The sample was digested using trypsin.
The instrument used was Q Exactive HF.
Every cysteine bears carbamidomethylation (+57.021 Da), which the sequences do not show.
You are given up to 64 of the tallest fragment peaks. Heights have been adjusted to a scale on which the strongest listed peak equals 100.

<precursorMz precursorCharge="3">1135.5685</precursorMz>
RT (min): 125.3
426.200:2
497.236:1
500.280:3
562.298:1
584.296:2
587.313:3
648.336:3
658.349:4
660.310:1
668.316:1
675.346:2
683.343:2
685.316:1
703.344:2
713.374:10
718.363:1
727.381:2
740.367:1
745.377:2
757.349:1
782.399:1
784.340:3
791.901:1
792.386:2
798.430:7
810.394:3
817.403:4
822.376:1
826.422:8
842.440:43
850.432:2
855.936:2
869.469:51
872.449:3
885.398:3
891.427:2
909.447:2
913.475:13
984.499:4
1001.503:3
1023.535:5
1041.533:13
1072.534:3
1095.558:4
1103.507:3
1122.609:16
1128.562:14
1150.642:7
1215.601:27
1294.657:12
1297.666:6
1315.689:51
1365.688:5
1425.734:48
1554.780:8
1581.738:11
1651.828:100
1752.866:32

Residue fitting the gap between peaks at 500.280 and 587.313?
The difference is 87.033, which corresponds to serine (S), residue mass 87.032.

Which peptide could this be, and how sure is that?
1. RPLTCVAAPGVGDASEATPEPLSSGAAPSASPLDR: 99%

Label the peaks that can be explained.
internal PGVGD 426.200, internal PGVGDA 497.236, y4 500.280, y5 587.313, y6 658.349, b14^2 683.343, y15^2 713.374, b15-NH3^2 718.363, b6 727.381, y7 745.377, b7 798.430, y17-H2O^2 817.403, y17^2 826.422, y8 842.440, b8 869.469, y9 913.475, y10 984.499, b10 1023.535, y11 1041.533, b22^2 1095.558, b11 1122.609, y12 1128.562, y13 1215.601, b13 1294.657, b14 1365.688, y15 1425.734, y16 1554.780, b16 1581.738, y17 1651.828, y18 1752.866

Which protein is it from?
U3 small nucleolar ribonucleoprotein complex-associated protein, putative (BN1205_047710, B9PUT6, Toxoplasma gondii), residues 177 to 211.

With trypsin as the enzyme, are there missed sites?
None.

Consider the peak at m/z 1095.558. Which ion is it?
m/z: 1095.558 | Ion: b22^2 | Description: the first 22 residues (RPLTCVAAPGVGDASEATPEPL), charge 2+

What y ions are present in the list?
y4, y5, y6, y7, y8, y9, y10, y11, y12, y13, y15, y16, y17 and y18.